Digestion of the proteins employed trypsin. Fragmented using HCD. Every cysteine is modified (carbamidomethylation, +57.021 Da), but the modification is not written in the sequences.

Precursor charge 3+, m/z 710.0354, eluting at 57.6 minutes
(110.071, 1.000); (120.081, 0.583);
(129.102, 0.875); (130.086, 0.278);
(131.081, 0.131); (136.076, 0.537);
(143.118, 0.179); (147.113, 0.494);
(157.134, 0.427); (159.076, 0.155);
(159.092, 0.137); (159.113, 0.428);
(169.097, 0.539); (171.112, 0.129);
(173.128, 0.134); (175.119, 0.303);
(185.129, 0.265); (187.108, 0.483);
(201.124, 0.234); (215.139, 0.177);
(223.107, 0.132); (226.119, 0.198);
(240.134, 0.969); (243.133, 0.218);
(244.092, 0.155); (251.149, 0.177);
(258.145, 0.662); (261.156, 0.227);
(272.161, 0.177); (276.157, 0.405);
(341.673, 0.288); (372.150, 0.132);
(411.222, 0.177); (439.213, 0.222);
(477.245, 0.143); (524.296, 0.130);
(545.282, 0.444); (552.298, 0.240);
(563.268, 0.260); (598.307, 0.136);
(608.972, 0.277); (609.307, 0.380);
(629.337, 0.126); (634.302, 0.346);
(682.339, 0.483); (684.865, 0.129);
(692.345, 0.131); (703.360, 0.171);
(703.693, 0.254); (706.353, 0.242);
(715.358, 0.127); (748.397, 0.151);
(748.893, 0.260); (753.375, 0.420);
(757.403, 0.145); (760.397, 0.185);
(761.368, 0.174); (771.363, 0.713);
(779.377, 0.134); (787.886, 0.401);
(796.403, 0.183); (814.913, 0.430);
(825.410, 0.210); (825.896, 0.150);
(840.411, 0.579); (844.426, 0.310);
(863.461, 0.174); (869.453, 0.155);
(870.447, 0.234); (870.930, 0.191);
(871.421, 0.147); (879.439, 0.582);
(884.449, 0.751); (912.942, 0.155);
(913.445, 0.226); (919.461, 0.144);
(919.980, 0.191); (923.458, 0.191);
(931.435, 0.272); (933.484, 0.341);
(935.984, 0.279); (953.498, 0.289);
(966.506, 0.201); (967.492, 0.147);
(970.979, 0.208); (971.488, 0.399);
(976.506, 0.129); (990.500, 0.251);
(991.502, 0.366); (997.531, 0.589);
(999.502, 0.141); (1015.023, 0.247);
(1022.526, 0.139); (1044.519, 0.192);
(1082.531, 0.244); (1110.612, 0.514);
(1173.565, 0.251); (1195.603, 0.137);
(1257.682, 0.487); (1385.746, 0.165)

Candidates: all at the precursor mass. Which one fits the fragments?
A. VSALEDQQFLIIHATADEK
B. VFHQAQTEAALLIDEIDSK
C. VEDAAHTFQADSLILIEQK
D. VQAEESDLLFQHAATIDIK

VSALEDQQFLIIHATADEK (A). Matched b and y ions by option: 22 for A, 3 for B, 4 for C and 3 for D.

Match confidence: secure
Assigned peaks: Imm-H at 110.071 | b3-H2O at 240.134 | y1-H2O at 129.102 | y8 at 884.449 | y7 at 771.363 | b3 at 258.145 | y9 at 997.531 | Imm-F at 120.081 | y15²⁺ at 879.439 | b2-H2O at 169.097 | y10 at 1110.612 | y1 at 147.113 | y11 at 1257.682 | b2 at 187.108 | y14²⁺ at 814.913 | a2 at 159.113 | int(AL-CO) at 157.134 | y2 at 276.157 | y17²⁺ at 971.488 | b18²⁺ at 991.502 | y6 at 634.302 | y16²⁺ at 935.984 | y1-NH3 at 130.086 | int(AL) at 185.129 | y13-NH3²⁺ at 748.893 | y5 at 563.268 | y18²⁺ at 1015.023 | y15-H2O²⁺ at 870.447 | int(LE) at 243.133 | y15-NH3²⁺ at 870.930 | int(LE-CO) at 215.139 | int(IH) at 251.149 | int(SAL) at 272.161 | y12 at 1385.746 | b16²⁺ at 869.453 | int(SA) at 159.076 | int(DQ) at 244.092 | y13-H2O²⁺ at 748.397 | b8 at 871.421 | y13²⁺ at 757.403 | int(DQQ) at 372.150 | int(SA-CO) at 131.081 | y12-NH3²⁺ at 684.865 | y11²⁺ at 629.337